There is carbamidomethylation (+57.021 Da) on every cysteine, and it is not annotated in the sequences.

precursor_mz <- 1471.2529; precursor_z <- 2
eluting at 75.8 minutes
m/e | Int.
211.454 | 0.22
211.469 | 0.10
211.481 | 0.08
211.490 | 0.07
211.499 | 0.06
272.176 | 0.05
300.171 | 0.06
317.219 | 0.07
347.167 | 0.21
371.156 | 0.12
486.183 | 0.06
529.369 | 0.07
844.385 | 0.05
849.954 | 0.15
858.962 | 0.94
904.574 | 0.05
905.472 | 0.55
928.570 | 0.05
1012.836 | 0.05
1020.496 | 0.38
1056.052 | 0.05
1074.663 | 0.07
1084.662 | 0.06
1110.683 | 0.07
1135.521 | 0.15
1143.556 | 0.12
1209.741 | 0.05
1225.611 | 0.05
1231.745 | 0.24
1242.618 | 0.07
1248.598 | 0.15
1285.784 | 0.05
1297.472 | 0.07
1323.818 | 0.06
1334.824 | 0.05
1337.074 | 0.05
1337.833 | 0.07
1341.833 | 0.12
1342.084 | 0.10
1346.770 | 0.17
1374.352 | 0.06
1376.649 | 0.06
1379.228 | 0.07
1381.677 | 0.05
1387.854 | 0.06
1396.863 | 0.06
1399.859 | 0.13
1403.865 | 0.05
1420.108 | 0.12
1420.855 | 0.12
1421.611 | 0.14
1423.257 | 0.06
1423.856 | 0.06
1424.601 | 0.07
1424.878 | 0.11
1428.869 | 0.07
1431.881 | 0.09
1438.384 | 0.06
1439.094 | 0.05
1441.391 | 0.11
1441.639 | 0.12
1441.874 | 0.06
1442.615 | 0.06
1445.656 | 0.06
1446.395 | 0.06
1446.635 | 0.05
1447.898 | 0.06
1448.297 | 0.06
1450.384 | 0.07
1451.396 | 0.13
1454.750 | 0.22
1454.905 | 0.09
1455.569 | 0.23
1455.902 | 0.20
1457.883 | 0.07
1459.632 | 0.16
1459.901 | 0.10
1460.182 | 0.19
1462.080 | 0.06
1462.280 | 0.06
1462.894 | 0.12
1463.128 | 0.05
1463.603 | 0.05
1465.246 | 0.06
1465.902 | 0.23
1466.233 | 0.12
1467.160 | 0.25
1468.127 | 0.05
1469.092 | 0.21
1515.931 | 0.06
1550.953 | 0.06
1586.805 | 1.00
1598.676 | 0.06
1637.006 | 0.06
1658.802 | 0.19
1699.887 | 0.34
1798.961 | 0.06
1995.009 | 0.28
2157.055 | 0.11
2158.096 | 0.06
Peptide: WLVCLLDDQVLPLQIDN[+0.9840]GSTTLVGDR [probable]
Modified residues: deamidation on N17; Precursor error: +0.3 ppm; Share of listed intensity explained: 27%; Backbone bonds with an ion: 11 of 25; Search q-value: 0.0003; From protein: Glycine--tRNA ligase beta subunit (glyS, Q55690); Position in protein: 162-187; Precursor neutral mass: 2940.491 Da
Annotated peaks:
- a2, 272.176
- b2, 300.171
- y3, 347.167
- y9, 905.472
- y10, 1020.496
- y11, 1135.521
- b9, 1143.556
- b10, 1242.618
- y12, 1248.598
- y13, 1376.649
- y15, 1586.805
- y16, 1699.887
- y17, 1798.961
- y20, 2157.055

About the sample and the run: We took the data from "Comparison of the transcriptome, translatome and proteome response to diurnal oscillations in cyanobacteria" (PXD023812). Source organism: Synechocystis sp. PCC 6803 substr. GT-I. The peptides result from digestion with trypsin. Spectra from Q Exactive HF, fragmentation method HCD.